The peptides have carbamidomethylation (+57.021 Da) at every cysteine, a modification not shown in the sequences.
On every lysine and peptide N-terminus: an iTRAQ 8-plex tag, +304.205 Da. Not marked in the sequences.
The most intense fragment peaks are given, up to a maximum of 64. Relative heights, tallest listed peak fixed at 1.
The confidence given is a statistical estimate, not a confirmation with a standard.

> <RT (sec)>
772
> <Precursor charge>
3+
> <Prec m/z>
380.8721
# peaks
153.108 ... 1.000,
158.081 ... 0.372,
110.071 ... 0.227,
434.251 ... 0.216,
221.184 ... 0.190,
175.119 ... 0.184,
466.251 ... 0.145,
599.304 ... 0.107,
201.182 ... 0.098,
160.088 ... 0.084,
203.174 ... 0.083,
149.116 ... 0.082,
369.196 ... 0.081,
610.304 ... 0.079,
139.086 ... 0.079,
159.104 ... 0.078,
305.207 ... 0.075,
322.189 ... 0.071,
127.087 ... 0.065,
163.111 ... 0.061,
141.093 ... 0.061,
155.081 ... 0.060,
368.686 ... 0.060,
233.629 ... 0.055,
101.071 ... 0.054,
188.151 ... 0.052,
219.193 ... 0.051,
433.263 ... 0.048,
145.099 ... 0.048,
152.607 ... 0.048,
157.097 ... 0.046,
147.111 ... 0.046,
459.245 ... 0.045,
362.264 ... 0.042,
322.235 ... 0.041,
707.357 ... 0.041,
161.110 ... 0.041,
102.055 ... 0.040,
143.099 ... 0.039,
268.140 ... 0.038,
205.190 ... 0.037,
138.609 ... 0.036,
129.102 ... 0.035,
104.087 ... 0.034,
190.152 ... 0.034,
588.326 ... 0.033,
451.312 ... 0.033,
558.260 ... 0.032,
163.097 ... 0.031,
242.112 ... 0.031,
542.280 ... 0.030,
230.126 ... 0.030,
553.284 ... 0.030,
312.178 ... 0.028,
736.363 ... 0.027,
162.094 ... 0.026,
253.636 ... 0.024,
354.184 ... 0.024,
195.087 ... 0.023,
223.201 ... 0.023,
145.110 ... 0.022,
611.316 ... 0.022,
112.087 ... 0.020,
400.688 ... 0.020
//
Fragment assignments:
175.119 → y(1)
312.178 → y(2)
369.196 → y(3)
466.251 → y(4)
233.629 → y(4)(2+)
553.284 → y(5)
610.304 → y(6)
707.357 → y(7)
354.184 → y(7)(2+)
434.251 → b(1)
588.326 → b(3)
268.140 → y(5)-H2O(2+)
242.112 → internal PGS
102.055 → E immonium
110.071 → H immonium
112.087 → R-NH3 immonium
Best match: EPGSPGHR
Confidence in the match: 99%
Chemical formula: C41[13C]7H77N16[15N]O15
Monoisotopic mass: 1139.5990 Da
Backbone bonds with an ion: 7 of 7
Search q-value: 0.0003
Species: Penaeus vannamei
Residues whose order the peaks leave open: none

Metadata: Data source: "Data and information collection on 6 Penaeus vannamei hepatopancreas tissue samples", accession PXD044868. The sample analysed here came from Penaeus vannamei. Protein cleavage by trypsin. The instrument was Q Exactive HF.